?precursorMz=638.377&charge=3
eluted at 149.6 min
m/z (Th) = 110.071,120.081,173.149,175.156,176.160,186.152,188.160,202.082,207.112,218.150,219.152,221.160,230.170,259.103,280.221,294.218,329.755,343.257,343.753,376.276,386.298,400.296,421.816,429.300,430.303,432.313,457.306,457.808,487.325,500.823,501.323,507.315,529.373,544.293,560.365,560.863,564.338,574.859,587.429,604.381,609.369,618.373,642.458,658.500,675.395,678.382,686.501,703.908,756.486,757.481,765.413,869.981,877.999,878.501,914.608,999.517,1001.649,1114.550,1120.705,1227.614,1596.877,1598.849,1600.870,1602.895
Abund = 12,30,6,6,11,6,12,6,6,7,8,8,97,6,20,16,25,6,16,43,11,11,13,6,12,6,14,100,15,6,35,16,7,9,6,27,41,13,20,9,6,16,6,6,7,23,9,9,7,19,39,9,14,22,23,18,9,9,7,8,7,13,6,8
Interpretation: (+229.16)-K(+229.16)VLDSFSNGMK(+229.16) [99%]
Modifications: a TMT 6/10/11-plex tag on the N-terminus, a TMT 6/10/11-plex tag on K1 and a TMT 6/10/11-plex tag on K11
Source protein: Hemoglobin subunit beta (HBB, P02070)
Measured neutral mass: 1912.109 Da
Explained peaks: 457.808 = b4(2+), 230.170 = cleaved tag, 376.276 = y1, 564.338 = y3, 765.413 = y5, 501.323 = b5(2+), 120.081 = immonium F, 914.608 = b4, 678.382 = y4, 587.429 = b1, 999.517 = y7, 343.753 = b2(2+), 507.315 = y2, 618.373 = b7(2+), 294.218 = b1(2+), 574.859 = b6(2+), 400.296 = b3(2+), 1114.550 = y8, 703.908 = b9(2+), 1001.649 = b5, 686.501 = b2, 1227.614 = y9, 675.395 = b8(2+), 658.500 = a2, 202.082 = SN internal, 609.369 = b7-H2O(2+), 259.103 = SNG internal

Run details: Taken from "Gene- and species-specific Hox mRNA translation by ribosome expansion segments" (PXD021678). The specimen is from Mus musculus. The study asks how a stem-loop in the 5' UTR of mouse Hoxa9 mRNA recruits ribosomes through rRNA expansion segment ES9S. RNA-protein complexes were pulled down with 4xS1m-aptamer fusion RNAs (Hoxa9 elements P3 and P4 in C3H/10T1/2 cell lysate; Hoxa9 IRES180 and an unrelated viral IRES in E11.5 embryo lysate) against an aptamer-only control, and quantified by TMT 6plex. Conditions of this sample: strain: C3H/10T1/2; material: cell lysate; extract: 4xS1m aptamer RNA pulldown, RNase A eluate. Proteins were digested with trypsin. MS2 spectra: HCD, acquired on LTQ Orbitrap Elite.